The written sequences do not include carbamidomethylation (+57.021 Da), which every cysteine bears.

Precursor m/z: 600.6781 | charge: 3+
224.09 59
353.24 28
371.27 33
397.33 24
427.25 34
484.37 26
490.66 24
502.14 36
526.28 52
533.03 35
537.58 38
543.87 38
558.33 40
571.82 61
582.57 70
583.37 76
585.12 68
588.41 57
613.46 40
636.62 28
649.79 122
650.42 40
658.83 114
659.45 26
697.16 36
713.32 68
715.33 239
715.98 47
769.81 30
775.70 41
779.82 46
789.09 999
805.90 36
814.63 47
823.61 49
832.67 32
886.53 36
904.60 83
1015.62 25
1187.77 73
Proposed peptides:
1. SK[Label:13C(6)15N(2)]FIEPSVEEIK[Label:13C(6)15N(2)]LEK[Label:13C(6)15N(2)]	99%
Modified residues: a heavy SILAC label on K2, a heavy SILAC label on K12 and a heavy SILAC label on K15
Calculated monoisotopic mass: 1799.0143 Da
Precursor mass error: -1.0 ppm
Explained intensity: 63%
Backbone bonds with an ion: 8 of 14
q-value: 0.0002
Species: Staphylococcus aureus
Precursor neutral mass: 1799.012 Da
Annotation:
* 789.09 = y13 2+
* 715.33 = y12 2+
* 649.79 = y11-H2O 2+
* 658.83 = y11 2+
* 904.60 = y7
* 1187.77 = y10
* 224.09 = b2
* 823.61 = b14 2+
* 775.70 = y6
* 613.46 = b5
* 371.27 = b3
* 353.24 = b3-H2O
* 484.37 = b4
* 397.33 = y3

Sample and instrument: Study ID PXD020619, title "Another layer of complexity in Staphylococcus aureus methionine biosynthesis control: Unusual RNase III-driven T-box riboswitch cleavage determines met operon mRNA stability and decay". The sample was prepared from Staphylococcus aureus subsp. aureus str. Newman. Experimental condition: strain: Newman; material: cells; medium: chemically defined medium without methionine; treatment: methionine addition after methionine deprivation; dose: 10 mM methionine. Digested with trypsin. Low-resolution MS/MS; allow 0.5 m/z on fragment masses.